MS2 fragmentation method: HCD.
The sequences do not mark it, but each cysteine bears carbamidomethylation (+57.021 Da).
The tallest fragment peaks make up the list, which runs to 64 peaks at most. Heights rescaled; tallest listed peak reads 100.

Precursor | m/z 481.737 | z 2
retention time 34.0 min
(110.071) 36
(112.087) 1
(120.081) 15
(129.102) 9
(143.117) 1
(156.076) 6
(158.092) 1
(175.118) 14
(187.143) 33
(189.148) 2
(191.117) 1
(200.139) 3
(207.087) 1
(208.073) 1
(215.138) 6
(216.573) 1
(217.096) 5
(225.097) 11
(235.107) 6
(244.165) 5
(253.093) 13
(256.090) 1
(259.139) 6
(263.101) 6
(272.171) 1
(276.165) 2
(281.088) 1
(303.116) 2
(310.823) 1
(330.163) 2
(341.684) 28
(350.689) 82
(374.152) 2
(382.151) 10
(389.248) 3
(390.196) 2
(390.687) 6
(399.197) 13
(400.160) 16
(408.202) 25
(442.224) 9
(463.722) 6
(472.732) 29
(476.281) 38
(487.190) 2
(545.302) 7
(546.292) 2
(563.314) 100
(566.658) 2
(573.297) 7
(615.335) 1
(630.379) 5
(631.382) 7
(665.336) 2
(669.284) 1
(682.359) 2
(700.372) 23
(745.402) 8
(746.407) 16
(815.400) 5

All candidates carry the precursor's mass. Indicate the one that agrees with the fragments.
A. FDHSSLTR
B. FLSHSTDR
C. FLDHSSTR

A; FDHSSLTR. The counts of b and y ions that match are 12 for A, 3 for B and 4 for C.

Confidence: 99%
Explained peaks: 110.071 is H immonium, 112.087 is R-NH3 immonium, 120.081 is F immonium, 158.092 is y1-NH3, 175.118 is y1, 187.143 is int LT-CO, 207.087 is int HS-H2O, 215.138 is int LT, 225.097 is int HS, 235.107 is a2, 253.093 is int DH, 259.139 is y2-NH3, 263.101 is b2, 276.165 is y2, 341.684 is y6-H2O++, 350.689 is y6++, 382.151 is b3-H2O, 389.248 is y3, 399.197 is y7-H2O++, 400.160 is b3, 408.202 is y7++, 472.732 is precursor-H2O++, 476.281 is y4, 487.190 is b4, 545.302 is y5-H2O, 563.314 is y5, 682.359 is y6-H2O, 700.372 is y6, 815.400 is y7